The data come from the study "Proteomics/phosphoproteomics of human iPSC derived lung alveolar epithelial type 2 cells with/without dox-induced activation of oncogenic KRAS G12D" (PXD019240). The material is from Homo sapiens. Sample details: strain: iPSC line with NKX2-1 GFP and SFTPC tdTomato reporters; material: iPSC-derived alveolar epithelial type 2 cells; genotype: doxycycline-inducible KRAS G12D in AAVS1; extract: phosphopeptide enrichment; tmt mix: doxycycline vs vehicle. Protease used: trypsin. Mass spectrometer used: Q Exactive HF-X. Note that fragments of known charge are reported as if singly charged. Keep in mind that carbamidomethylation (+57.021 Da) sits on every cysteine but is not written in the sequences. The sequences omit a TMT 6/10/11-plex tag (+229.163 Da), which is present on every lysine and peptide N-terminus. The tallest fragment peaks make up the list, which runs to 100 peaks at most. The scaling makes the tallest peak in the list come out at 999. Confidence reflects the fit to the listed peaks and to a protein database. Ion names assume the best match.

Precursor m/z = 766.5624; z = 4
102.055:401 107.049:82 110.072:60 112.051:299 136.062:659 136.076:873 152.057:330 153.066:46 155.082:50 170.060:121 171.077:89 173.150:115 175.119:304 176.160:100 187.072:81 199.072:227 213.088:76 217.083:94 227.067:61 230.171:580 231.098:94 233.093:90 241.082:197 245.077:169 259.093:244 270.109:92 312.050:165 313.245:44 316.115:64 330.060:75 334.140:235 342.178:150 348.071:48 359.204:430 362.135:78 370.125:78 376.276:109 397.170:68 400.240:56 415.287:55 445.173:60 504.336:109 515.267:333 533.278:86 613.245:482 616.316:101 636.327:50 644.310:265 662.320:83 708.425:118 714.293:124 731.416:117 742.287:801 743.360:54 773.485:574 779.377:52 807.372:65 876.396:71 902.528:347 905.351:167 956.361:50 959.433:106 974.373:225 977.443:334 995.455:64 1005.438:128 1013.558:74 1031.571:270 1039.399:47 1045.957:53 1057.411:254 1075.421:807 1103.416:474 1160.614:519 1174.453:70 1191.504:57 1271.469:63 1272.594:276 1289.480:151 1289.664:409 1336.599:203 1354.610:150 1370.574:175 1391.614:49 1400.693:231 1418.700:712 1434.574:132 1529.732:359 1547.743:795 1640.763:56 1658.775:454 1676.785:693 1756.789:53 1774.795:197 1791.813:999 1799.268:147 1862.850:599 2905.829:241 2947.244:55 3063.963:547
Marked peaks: {"y1 +R": 175.119, "y3 +PS": 359.204, "y5 +GK": 773.485, "y6 +E": 902.528, "y7 +E": 1031.571, "y8 +E": 1160.614, "y9 +E": 1289.664, "y10 +E": 1418.700, "y11 +E": 1547.743, "y12 +E": 1676.785, "y13 +D": 1791.813, "y14 +A": 1862.850, "b1 +S[Phospho]": 397.170, "b3 +TD": 613.245, "b4 +E": 742.287, "b5 +Y": 905.351, "y3-NH3": 342.178, "y7-H2O": 1013.558, "y9-H2O^2": 636.327, "y10-H2O": 1400.693, "y11-H2O": 1529.732, "y12-H2O": 1658.775, "y13-NH3": 1774.795, "b2-H3PO4": 400.240, "b3-H3PO4": 515.267, "b4-H3PO4": 644.310, "b5-H3PO4": 807.372, "b6-H3PO4": 974.373, "b7-H3PO4": 1103.416, "b8-H3PO4": 1174.453, "b9-H3PO4": 1289.480, "a4": 714.293, "int. AD": 187.072, "int. TD-H2O": 199.072, "int. TD": 217.083, "int. DE-H2O": 227.067, "int. EE-CO": 231.098, "int. EE-H2O": 241.082, "int. DE": 245.077, "int. EE": 259.093, "int. EAD": 316.115, "int. GK": 415.287, "E immonium": 102.055, "Y immonium": 136.076, "whole tag": 230.171}
Leading candidate: S[Phospho]TDEYS[Phospho]EADEEEEEEEGKPSR, 0.95
Modifications: phosphorylation on S1 and phosphorylation on S6
Bond coverage: 16 of 20
Protein match: Remodeling and spacing factor 1 (RSF1, Q96T23)
Position in protein: 1277-1297
Taxon: Homo sapiens